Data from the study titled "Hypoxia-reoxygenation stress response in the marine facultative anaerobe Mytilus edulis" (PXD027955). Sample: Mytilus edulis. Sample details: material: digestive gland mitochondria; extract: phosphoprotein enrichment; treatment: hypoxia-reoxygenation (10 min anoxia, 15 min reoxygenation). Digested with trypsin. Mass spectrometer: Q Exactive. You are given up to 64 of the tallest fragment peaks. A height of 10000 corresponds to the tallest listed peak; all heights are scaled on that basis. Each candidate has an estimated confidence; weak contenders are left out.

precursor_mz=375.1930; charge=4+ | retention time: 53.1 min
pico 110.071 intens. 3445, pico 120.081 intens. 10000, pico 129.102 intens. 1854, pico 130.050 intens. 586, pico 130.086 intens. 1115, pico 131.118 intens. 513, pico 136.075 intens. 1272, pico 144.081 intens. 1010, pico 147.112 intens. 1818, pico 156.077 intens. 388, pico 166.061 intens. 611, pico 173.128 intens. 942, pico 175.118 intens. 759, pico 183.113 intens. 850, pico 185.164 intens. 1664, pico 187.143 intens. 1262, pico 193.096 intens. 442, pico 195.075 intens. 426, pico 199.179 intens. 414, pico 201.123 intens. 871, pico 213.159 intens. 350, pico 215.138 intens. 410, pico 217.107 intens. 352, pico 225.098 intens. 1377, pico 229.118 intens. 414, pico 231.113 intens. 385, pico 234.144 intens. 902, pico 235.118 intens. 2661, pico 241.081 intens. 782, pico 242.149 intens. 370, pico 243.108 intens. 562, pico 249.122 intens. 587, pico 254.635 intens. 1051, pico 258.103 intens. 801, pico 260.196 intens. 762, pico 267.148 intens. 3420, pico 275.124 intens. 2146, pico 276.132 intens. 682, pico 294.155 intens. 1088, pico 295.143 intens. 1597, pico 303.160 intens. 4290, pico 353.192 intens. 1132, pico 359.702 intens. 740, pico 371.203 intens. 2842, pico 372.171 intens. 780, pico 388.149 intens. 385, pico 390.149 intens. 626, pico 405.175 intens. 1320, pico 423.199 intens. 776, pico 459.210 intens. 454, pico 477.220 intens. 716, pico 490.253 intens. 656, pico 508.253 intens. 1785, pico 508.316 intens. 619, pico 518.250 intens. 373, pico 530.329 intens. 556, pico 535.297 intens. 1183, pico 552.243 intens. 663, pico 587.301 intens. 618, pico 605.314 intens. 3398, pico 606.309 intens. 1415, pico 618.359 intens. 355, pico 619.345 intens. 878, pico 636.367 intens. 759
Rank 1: FFQEEVLPHHSK - 99%
Modifications: none
Elemental formula: C70H100N18O19
Mass error: +1.1 ppm
Explained intensity: 68%
Bonds covered: 9 of 11
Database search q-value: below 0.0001
Fragment assignments:
| m/z | ion |
|---|---|
| 110.071 | imm H |
| 120.081 | imm F |
| 129.102 | y1-H2O+ |
| 130.086 | y1-NH3+ |
| 147.112 | y1+ |
| 185.164 | int(VL-CO) |
| 201.123 | int(EV-CO) |
| 213.159 | int(VL) |
| 225.098 | int(HS) |
| 229.118 | int(EV) |
| 234.144 | y2+ |
| 235.118 | int(PH) |
| 254.635 | y4++ |
| 267.148 | a2+ |
| 275.124 | int(HH) |
| 276.132 | int(FQ) |
| 294.155 | y5-H2O++ |
| 295.143 | b2+ |
| 303.160 | y5++ |
| 353.192 | y3-H2O+ |
| 359.702 | y6++ |
| 371.203 | y3+ |
| 405.175 | int(FQE) |
| 423.199 | b3+ |
| 459.210 | int(PHHS) |
| 490.253 | y4-H2O+ |
| 552.243 | b4+ |
| 587.301 | y5-H2O+ |
| 605.314 | y5+ |